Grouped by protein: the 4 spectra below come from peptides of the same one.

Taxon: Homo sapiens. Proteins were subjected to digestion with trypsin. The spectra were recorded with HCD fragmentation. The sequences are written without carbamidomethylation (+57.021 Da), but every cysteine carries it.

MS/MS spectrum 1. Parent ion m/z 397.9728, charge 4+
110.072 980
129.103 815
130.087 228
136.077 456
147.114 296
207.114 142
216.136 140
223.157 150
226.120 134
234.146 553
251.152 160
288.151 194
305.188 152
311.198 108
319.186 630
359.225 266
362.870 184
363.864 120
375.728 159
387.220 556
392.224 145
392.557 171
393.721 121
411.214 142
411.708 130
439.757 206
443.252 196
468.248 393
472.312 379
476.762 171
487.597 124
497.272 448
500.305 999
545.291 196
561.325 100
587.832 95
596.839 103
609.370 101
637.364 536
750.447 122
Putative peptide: RMVLHIQDKAYSK
ID confidence: 99%
Next best: none in contention
Fragment assignments:
110.072 980 immonium H
129.103 815 y1-H2O
130.087 228 y1-NH3
136.077 456 immonium Y
147.114 296 y1
207.114 142 ?
216.136 140 y2-H2O
223.157 150 internal LH-CO
226.120 134 ?
234.146 553 y2
251.152 160 internal LH
288.151 194 b2
305.188 152 ?
311.198 108 ?
319.186 630 b5++
359.225 266 a3
362.870 184 ?
363.864 120 y9+++
375.728 159 b6++
387.220 556 b3
392.224 145 ?
392.557 171 ?
393.721 121 prec-NH3++++
411.214 142 y7-H2O++
411.708 130 y7-NH3++
439.757 206 b7++
443.252 196 ?
468.248 393 y4
472.312 379 a4
476.762 171 y8++
487.597 124 ?
497.272 448 b8++
500.305 999 b4
545.291 196 y9++
561.325 100 b9++
587.832 95 b10-H2O++
596.839 103 b10++
609.370 101 a5
637.364 536 b5
750.447 122 b6

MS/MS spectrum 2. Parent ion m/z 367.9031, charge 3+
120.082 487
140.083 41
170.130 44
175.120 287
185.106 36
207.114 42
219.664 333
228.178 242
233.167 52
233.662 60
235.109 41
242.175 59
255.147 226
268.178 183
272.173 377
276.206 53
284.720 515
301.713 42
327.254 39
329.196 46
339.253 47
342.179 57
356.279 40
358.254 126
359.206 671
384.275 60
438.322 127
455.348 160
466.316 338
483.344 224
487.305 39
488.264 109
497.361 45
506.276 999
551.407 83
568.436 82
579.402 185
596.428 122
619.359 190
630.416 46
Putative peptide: KRVVLFSPR
ID confidence: 99%
Next best: none in contention
Fragment assignments:
120.082 487 immonium F
140.083 41 ?
170.130 44 ?
175.120 287 y1
185.106 36 ?
207.114 42 internal FS-CO
219.664 333 ?
228.178 242 ?
233.167 52 b4-H2O++
233.662 60 b4-NH3++
235.109 41 internal FS
242.175 59 b4++
255.147 226 y2-NH3
268.178 183 b2-NH3
272.173 377 y2
276.206 53 ?
284.720 515 ?
301.713 42 ?
327.254 39 ?
329.196 46 ?
339.253 47 ?
342.179 57 y3-NH3
356.279 40 a3
358.254 126 ?
359.206 671 y3
384.275 60 b3
438.322 127 ?
455.348 160 a4
466.316 338 b4-NH3
483.344 224 b4
487.305 39 y8++
488.264 109 y4-H2O
497.361 45 ?
506.276 999 y4
551.407 83 ?
568.436 82 a5
579.402 185 b5-NH3
596.428 122 b5
619.359 190 y5
630.416 46 ?

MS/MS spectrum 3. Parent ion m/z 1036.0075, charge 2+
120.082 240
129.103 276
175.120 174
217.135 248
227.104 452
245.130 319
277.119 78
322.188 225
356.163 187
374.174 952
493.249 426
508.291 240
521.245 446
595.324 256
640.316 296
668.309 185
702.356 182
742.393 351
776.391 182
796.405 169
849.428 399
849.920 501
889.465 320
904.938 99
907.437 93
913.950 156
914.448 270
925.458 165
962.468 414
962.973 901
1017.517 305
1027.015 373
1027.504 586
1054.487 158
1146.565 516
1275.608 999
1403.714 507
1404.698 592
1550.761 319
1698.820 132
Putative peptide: FPEFFKEEQFFSSVFR
ID confidence: 99%
Next best: none in contention
Fragment assignments:
120.082 240 immonium F
129.103 276 ?
175.120 174 y1
217.135 248 a2
227.104 452 internal PE
245.130 319 b2
277.119 78 internal EF
322.188 225 y2
356.163 187 b3-H2O
374.174 952 b3
493.249 426 a4
508.291 240 y4
521.245 446 b4
595.324 256 y5
640.316 296 a5
668.309 185 b5
702.356 182 y11++
742.393 351 y6
776.391 182 ?
796.405 169 b6
849.428 399 y13++
849.920 501 ?
889.465 320 y7
904.938 99 y14-H2O++
907.437 93 b7-H2O
913.950 156 y14++
914.448 270 y14++ M+1
925.458 165 b7
962.468 414 y15++
962.973 901 y15++ M+1
1017.517 305 y8
1027.015 373 prec-H2O++
1027.504 586 prec-NH3++
1054.487 158 b8
1146.565 516 y9
1275.608 999 y10
1403.714 507 y11
1404.698 592 ?
1550.761 319 y12
1698.820 132 ?

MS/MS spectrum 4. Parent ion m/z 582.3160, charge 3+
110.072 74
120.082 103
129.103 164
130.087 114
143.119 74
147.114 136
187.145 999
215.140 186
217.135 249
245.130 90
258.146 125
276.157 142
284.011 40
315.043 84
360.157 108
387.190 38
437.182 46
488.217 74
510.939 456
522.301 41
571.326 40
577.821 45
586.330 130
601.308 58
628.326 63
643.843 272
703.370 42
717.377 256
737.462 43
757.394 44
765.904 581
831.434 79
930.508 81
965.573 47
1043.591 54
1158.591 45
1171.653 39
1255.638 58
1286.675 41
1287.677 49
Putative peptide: TLPFDQLVQRAAEEK
ID confidence: 99%
Next best: none in contention
Fragment assignments:
110.072 74 ?
120.082 103 immonium F
129.103 164 y1-H2O
130.087 114 y1-NH3
143.119 74 ?
147.114 136 y1
187.145 999 a2
215.140 186 b2
217.135 249 internal PF-CO
245.130 90 internal PF
258.146 125 y2-H2O
276.157 142 y2
284.011 40 ?
315.043 84 ?
360.157 108 internal PFD
387.190 38 y3-H2O
437.182 46 ?
488.217 74 internal PFDQ
510.939 456 y13+++
522.301 41 y9++
571.326 40 ?
577.821 45 y10-NH3++
586.330 130 y10++
601.308 58 ?
628.326 63 ?
643.843 272 y11++
703.370 42 ?
717.377 256 y12++
737.462 43 ?
757.394 44 y13-NH3++
765.904 581 y13++
831.434 79 y7
930.508 81 y8
965.573 47 ?
1043.591 54 y9
1158.591 45 ?
1171.653 39 y10
1255.638 58 ?
1286.675 41 y11
1287.677 49 y11 M+1

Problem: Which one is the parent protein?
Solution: tRNA wybutosine-synthesizing protein 5 (TYW5, A2RUC4).

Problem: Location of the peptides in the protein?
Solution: TLPFDQLVQRAAEEK (79-93), FPEFFKEEQFFSSVFR (134-149), KRVVLFSPR (175-183), RMVLHIQDKAYSK (300-312).

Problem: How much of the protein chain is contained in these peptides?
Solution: 53 of 315 residues (17%).